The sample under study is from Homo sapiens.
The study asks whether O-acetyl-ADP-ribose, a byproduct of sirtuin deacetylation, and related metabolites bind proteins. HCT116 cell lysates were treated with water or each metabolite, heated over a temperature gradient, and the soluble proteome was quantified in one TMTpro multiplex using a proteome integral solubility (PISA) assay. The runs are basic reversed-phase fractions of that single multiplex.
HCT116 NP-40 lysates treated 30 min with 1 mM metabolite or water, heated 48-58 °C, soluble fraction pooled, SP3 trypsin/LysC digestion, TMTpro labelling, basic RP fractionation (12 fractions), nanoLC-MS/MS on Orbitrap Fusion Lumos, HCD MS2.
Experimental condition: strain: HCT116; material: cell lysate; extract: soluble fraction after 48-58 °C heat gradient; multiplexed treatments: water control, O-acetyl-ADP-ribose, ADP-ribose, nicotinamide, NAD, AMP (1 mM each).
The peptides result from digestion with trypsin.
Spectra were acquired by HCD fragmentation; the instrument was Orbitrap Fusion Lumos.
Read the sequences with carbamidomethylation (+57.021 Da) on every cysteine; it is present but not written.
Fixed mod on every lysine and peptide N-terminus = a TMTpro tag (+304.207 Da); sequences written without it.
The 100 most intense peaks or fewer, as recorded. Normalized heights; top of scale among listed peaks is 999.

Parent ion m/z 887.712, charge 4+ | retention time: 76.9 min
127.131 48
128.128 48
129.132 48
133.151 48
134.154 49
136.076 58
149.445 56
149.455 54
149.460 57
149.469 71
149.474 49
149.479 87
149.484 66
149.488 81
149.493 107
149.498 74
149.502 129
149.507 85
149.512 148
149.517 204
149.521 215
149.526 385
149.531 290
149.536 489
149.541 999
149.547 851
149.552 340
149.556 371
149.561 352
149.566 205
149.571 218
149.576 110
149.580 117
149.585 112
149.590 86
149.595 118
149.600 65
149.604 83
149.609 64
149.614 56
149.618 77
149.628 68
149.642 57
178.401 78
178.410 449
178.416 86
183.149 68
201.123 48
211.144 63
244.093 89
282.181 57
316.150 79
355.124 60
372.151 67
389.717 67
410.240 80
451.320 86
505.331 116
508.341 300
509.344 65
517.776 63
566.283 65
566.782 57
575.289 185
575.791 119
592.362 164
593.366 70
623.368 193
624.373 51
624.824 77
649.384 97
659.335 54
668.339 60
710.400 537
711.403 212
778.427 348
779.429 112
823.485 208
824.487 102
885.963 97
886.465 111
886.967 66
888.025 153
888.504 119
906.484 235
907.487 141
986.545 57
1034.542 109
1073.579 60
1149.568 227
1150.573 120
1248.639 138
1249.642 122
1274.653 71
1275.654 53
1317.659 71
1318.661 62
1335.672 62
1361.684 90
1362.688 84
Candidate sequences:
  SLSGEQQDVSIDLTPLAQSGGSSYISDGK	high
Modified residues: only the fixed ones | Theoretical neutral mass: 3546.8186 Da | Matched intensity: 37% | Cleavages seen: 19 of 28 | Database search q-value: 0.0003 | Measured neutral mass: 3546.819 Da | Peptide ends: one end was not made by the enzyme | Order not shown by the fragments: S1-L2, I11-T14, P15-Q18, G20-S22
Peak assignments:
mz,ion
127.131,reporter
128.128,reporter
129.132,reporter
133.151,reporter
134.154,reporter
136.076,Y immonium
282.181,internal PLA
316.150,internal SID
372.151,internal QQD
410.240,internal PLAQ
451.320,y1
505.331,b2
508.341,y2
509.344,y2 M+1
592.362,b3
593.366,b3 M+1
623.368,y3
624.373,y3 M+1
649.384,b4
710.400,y4
711.403,y4 M+1
778.427,b5
779.429,b5 M+1
823.485,y5
824.487,y5 M+1
885.963,y15++
886.465,y15++ M+1
886.967,y15++ M+2
906.484,b6
907.487,b6 M+1
986.545,y6
1034.542,b7
1073.579,y7
1149.568,b8
1150.573,b8 M+1
1248.639,b9
1249.642,b9 M+1
1274.653,y10
1275.654,y10 M+1
1317.659,b10-H2O
1318.661,b10-H2O M+1
1335.672,b10
1361.684,y11
1362.688,y11 M+1